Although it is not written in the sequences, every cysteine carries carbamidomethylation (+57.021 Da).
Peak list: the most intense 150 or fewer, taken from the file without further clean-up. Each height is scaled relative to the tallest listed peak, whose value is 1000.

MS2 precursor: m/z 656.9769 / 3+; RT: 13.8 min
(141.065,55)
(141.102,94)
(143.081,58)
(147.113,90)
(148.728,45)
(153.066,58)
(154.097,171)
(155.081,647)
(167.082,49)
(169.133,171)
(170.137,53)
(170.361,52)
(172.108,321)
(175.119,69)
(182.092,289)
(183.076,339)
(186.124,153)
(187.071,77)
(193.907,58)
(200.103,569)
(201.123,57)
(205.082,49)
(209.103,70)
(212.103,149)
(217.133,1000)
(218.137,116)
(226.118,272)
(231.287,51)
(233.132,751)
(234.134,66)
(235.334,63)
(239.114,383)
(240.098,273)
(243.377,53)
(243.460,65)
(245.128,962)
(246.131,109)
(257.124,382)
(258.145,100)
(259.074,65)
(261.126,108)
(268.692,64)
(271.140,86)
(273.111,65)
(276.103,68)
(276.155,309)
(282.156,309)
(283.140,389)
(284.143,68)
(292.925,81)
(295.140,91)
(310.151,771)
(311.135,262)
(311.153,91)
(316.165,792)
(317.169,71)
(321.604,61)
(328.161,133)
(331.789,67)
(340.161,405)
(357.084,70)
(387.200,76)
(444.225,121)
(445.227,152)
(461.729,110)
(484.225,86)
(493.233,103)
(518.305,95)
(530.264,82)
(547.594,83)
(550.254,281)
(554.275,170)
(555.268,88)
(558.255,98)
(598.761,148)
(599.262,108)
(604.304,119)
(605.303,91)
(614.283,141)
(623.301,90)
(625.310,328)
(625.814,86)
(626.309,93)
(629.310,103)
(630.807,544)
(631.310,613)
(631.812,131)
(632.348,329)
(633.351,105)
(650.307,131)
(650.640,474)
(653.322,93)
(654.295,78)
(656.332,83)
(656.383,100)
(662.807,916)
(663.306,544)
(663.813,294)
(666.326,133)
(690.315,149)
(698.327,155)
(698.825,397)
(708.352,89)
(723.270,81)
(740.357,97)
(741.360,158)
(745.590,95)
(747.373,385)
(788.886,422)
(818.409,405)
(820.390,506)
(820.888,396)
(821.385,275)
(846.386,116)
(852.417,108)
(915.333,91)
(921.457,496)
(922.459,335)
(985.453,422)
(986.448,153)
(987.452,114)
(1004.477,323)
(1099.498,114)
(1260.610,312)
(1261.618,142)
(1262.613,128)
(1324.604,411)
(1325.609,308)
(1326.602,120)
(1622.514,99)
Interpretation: M[+15.9949]IQM[+15.9949]QSTLDAADNSGARK [0.90]
Modified residues: oxidation on M1 and oxidation on M4
Monoisotopic mass: 1967.9041 Da
Matched intensity: 11%
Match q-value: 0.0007
Protein match: Large ribosomal subunit protein uL14 (rplN, B6EPT5)
Taxon: Aliivibrio salmonicida
Measured neutral mass: 1967.909 Da
Order not shown by the fragments: M1-I2, Q3-Q5, S6-L8, S14-R17
Assigned peaks: a2 233.13, y8 818.41, y7 747.37, y6 632.35, y10 1004.48, y9++ 445.23, y16-NH3++ 846.39, b2 261.13, y6 iso1 633.35, y5 518.31, y13++ 653.32, y1 147.11, y14-H2O++ 708.35, a2 iso1 234.13

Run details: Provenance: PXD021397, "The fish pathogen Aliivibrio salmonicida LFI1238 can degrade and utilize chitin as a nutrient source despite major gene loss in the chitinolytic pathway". This one is from Aliivibrio salmonicida LFI1238. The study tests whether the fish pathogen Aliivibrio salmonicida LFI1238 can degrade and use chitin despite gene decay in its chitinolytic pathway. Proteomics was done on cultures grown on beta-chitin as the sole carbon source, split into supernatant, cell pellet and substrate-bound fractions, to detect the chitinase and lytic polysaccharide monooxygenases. The proteins had been digested by trypsin. The instrument was Q Exactive, and the fragmentation method was HCD.